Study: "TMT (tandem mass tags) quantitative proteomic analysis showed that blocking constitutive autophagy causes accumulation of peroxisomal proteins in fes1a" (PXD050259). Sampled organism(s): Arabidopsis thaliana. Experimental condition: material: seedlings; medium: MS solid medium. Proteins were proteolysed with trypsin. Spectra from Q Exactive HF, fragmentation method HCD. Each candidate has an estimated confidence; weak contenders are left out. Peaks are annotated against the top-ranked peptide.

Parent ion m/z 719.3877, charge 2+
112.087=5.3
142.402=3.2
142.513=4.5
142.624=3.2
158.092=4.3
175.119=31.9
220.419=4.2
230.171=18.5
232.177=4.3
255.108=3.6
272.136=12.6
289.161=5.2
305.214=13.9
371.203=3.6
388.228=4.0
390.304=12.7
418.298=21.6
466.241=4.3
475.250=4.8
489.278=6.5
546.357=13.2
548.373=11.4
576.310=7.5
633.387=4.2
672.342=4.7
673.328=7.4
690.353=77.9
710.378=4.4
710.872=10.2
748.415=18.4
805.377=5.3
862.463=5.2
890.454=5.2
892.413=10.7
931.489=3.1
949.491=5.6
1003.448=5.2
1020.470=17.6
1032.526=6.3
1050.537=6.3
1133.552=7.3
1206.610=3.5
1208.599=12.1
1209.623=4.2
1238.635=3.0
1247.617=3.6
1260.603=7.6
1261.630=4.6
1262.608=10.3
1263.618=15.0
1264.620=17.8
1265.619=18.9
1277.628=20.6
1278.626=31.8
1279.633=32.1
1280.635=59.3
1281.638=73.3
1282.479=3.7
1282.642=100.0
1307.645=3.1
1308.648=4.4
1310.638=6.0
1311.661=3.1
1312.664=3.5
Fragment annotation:
690.353 → y6
175.119 → y1
418.298 → b1
748.415 → b4
1020.470 → y9
305.214 → intact tag
546.357 → b2
390.304 → a1
272.136 → y2-17
892.413 → y8
710.872 → parent-17^2
576.310 → y5
673.328 → y6-17
489.278 → y4
1050.537 → b7
1032.526 → b7-18
949.491 → b6
112.087 → imm(R-17)
805.377 → y7
862.463 → b5
289.161 → y2
1003.448 → y9-17
672.342 → y6-18
710.378 → parent-18^2
158.092 → y1-17
633.387 → b3
388.228 → y3
371.203 → y3-17
931.489 → b6-18
Candidates:
1. [+304.2071]-LQSDNSTVNR, probability 99%
PTMs: a TMTpro tag on the N-terminus; Formula: C52[13C]7H101N17[15N]2O22; Theoretical neutral mass: 1436.7544 Da; Precursor mass error: +4.5 ppm; Share of listed intensity explained: 39%; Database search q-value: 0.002; Neutral mass: 1436.761 Da; Specificity: one end was not made by the enzyme; Residues whose order the peaks leave open: none